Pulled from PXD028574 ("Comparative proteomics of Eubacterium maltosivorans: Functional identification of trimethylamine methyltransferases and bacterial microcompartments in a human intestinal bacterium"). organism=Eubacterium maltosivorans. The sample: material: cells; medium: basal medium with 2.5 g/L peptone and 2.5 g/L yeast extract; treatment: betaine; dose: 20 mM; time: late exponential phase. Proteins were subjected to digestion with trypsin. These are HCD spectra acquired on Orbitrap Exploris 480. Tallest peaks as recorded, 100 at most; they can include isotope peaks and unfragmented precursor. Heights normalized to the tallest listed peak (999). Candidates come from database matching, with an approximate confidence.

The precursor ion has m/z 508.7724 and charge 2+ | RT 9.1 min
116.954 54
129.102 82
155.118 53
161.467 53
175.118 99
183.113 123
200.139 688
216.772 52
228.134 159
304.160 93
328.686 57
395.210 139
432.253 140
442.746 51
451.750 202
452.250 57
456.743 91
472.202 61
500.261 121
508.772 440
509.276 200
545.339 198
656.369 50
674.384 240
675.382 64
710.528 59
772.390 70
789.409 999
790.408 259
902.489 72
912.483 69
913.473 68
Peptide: NLDELKER
Est. probability: 0.99
Modified residues: none
Elemental formula: C42H73N13O16
Precursor error: +0.4 ppm
Explained intensity: 86%
Cleavages seen: 7 of 7
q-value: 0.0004
Protein match: YtxH domain-containing protein (CPZ25_000155, A0A4P9C3B5)
Residues: 3-10
Organism: Eubacterium maltosivorans
Peak labels: y1 at 175.118, y2 at 304.160, y3 at 432.253, y4 at 545.339, y5 at 674.384, y6 at 789.409, y6(2+) at 395.210, y7 at 902.489, y7(2+) at 451.750, b2 at 228.134, b4 at 472.202, y5-H2O at 656.369, y5-H2O(2+) at 328.686, y6-NH3 at 772.390, y7-H2O(2+) at 442.746, a2 at 200.139, precursor-NH3(2+) at 500.261, precursor(2+) at 508.772, y7(2+) iso1 at 452.250, precursor(2+) iso1 at 509.276, y5 iso1 at 675.382, y6 iso1 at 790.408